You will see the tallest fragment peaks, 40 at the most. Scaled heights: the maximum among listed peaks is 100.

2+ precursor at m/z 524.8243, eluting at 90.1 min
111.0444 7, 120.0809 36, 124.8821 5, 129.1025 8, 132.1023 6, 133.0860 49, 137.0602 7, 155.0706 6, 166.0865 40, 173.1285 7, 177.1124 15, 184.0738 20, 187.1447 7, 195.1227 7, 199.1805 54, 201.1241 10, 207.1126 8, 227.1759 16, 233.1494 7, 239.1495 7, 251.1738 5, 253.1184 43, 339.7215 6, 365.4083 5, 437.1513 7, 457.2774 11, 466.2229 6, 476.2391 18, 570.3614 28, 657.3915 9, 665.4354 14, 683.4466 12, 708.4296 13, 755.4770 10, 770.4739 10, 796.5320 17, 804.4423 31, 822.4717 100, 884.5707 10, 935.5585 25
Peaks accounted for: 166.0865 [y1], 253.1184 [y2], 708.4296 [y6], 822.4717 [y7], 935.5585 [y8], 227.1759 [b2], 570.3614 [b5], 683.4466 [b6], 796.5320 [b7], 665.4354 [b6-H2O], 199.1805 [a2], 173.1285 [int. LS-CO], 201.1241 [int. LS], 457.2774 [int. INKT], 120.0809 [Imm-F]
Sequences that fit: {"IINKTILSF": "99%"}
PTMs: none; Elemental formula: C50H85N11O13; Calculated mass: 1047.6328 Da; Mass error: +1.2 ppm; Explained intensity: 61%; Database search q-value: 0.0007; Protein match: Ornithine aminotransferase, mitochondrial (OAT, P04181); Protein's organism: Homo sapiens; Order not fixed by the main ion series: K4-T5

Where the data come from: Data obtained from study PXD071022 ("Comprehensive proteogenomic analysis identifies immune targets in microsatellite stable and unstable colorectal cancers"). This one is from Homo sapiens. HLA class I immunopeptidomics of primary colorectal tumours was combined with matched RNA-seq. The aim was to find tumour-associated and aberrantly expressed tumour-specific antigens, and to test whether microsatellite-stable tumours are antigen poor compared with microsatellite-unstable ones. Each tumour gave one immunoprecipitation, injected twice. Recorded for this sample: material: primary tumor tissue (colon); clinical group: colorectal adenocarcinoma; extract: HLA class I peptides (W6/32 immunoprecipitation). These are peptides measured without any protease digest. Instrument of acquisition: Orbitrap Ascend.